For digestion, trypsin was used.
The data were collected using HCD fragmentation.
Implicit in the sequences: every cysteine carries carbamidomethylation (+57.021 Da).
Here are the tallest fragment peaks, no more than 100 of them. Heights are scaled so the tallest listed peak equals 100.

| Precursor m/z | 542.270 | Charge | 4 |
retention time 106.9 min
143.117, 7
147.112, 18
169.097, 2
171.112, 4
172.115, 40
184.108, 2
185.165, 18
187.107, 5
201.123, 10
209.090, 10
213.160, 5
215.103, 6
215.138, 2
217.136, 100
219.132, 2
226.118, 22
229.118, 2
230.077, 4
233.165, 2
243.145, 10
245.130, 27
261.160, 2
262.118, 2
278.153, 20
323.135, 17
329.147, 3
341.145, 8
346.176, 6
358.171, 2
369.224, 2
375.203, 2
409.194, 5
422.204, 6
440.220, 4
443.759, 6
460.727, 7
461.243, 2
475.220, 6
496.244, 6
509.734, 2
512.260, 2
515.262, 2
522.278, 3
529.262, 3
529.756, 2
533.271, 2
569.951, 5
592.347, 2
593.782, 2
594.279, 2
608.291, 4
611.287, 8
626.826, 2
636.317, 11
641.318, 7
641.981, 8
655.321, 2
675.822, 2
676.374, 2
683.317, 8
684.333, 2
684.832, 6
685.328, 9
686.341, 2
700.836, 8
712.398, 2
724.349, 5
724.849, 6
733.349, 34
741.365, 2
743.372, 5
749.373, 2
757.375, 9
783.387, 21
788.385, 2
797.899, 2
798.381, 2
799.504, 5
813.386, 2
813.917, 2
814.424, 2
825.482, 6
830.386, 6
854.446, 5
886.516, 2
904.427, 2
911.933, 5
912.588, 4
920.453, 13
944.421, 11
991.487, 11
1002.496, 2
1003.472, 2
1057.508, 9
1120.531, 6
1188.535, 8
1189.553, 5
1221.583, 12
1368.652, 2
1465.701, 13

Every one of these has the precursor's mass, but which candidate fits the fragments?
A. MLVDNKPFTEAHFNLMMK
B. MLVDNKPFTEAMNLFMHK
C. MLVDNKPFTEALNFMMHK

Option A: MLVDNKPFTEAHFNLMMK. Number of matched b and y ions: 22 for A, 17 for B and 17 for C.

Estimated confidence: high
Explained peaks: 147.112 y1 | 185.165 int. LV-CO | 187.107 int. VD-CO | 213.160 int. LV | 215.103 int. VD | 217.136 a2 | 230.077 int. DN | 243.145 int. NK | 245.130 b2 | 262.118 int. FN | 278.153 y2 | 329.147 int. VDN | 346.176 int. PFT | 358.171 int. DNK | 375.203 int. FNL | 409.194 y3 | 460.727 y7^2+ | 475.220 int. PFTE | 496.244 y8^2+ | 512.260 int. HFNL | 515.262 b9-NH3^2+ | 522.278 y4 | 569.951 y14^3+ | 608.291 y15^3+ | 611.287 y10^2+ | 636.317 y5 | 641.318 y16^3+ | 675.822 y11-H2O^2+ | 683.317 int. PFTEAH | 684.333 b6-NH3 | 684.832 y11^2+ | 685.328 y11^2+ isotope | 724.349 y12-H2O^2+ | 724.849 y12-NH3^2+ | 733.349 y12^2+ | 757.375 b13-NH3^2+ | 783.387 y6 | 788.385 y13-H2O^2+ | 911.933 y15^2+ | 920.453 y7 | 991.487 y8 | 1120.531 y9 | 1221.583 y10 | 1368.652 y11 | 1465.701 y12